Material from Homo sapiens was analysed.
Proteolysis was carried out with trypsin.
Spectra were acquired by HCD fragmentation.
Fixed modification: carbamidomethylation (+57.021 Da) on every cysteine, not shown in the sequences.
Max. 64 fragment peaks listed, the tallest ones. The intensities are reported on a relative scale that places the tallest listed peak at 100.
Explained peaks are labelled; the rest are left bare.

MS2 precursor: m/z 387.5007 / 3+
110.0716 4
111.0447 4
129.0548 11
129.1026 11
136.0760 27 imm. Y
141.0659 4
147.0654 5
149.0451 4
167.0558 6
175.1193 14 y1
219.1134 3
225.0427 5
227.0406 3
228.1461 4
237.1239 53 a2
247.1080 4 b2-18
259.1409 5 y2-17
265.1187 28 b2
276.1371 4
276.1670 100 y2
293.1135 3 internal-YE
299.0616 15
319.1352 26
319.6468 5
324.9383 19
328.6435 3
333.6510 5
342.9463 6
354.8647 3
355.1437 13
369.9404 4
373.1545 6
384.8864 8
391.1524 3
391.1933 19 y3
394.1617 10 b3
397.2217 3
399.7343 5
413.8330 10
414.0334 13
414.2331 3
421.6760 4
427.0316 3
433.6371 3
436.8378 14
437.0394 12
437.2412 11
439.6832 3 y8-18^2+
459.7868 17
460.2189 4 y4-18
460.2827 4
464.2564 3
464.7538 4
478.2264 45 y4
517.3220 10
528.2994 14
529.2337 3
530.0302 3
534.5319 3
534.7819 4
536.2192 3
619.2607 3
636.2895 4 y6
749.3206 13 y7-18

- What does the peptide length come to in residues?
  Residue count: 10.

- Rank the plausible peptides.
  TYEMSASDTR
ID confidence: firm, 99%

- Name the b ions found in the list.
  b2 and b3.

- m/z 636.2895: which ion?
  m/z 636.2895 corresponds to y6, i.e. the last 6 residues (SASDTR), charge 1+.

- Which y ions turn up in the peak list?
  y1, y2, y3, y4 and y6.

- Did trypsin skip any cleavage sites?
  No.